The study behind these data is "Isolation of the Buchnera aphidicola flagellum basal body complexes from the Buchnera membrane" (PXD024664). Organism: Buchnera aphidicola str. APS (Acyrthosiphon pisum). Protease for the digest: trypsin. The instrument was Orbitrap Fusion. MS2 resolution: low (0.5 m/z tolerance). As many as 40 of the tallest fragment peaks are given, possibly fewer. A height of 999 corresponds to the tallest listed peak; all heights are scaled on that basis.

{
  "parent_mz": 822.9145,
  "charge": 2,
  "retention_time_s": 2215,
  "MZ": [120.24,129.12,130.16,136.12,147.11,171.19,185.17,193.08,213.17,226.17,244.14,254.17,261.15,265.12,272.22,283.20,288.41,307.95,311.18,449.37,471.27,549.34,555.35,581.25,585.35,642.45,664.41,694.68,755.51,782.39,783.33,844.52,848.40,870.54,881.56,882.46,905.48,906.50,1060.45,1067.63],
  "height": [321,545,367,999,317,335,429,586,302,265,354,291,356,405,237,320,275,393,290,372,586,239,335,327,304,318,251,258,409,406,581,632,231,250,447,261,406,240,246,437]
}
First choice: FYFVHSYMVPINK (0.90)
Molecular formula: C81H113N17O18S | Theoretical neutral mass: 1643.8170 Da | Explained intensity: 23% | Backbone bonds with an ion: 4 of 12 | Protein: Imidazole glycerol phosphate synthase subunit HisH (hisH, P57204) | Protein positions: 139-151 | Neutral mass: 1643.814 Da
Matched peaks:
ion	m/z
y1-18	129.12
Imm-Y	136.12
y1	147.11
y2	261.15
a2	283.20
b2	311.18
y4	471.27